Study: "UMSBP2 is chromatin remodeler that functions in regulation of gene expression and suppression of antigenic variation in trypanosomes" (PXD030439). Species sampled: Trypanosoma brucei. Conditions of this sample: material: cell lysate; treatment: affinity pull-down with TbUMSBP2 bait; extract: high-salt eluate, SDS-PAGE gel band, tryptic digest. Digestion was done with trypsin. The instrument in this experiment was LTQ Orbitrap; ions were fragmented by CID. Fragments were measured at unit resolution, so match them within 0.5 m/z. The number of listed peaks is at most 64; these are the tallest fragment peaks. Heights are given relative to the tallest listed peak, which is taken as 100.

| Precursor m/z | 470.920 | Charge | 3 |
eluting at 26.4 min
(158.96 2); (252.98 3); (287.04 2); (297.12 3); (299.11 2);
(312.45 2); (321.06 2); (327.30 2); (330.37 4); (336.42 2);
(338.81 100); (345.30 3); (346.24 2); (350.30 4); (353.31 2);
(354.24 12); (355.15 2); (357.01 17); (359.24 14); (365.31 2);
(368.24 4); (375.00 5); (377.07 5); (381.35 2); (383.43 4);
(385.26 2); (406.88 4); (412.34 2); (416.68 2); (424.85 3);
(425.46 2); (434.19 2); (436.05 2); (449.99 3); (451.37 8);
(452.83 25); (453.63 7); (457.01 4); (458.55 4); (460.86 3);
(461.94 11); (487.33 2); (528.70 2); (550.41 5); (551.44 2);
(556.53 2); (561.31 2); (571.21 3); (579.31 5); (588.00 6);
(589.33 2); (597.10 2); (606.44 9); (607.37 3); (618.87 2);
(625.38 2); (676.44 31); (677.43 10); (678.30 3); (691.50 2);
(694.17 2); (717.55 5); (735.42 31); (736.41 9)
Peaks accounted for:
451.37	y3 +YLR
579.31	y4 +Q
676.44	y5 +P
338.81	y5++
412.34	y6++ +F
606.44	y10++
487.33	b5
735.42	b7 +TF
359.24	b7-H2O++
677.43	y5 isotope
736.41	b7 isotope
Likeliest peptide: AKTGETFPQYLR 99%
Modifications: none
Molecular formula: C64H99N17O19
Cleavages seen: 6 of 11
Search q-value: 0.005
Protein: Fructose-bisphosphate aldolase, glycosomal (ALD, P07752)
Residues: 97-108
Species: Trypanosoma brucei
Observed mass: 1409.738 Da
Order taken from the database: A1-K2, T3-E5, Y10-R12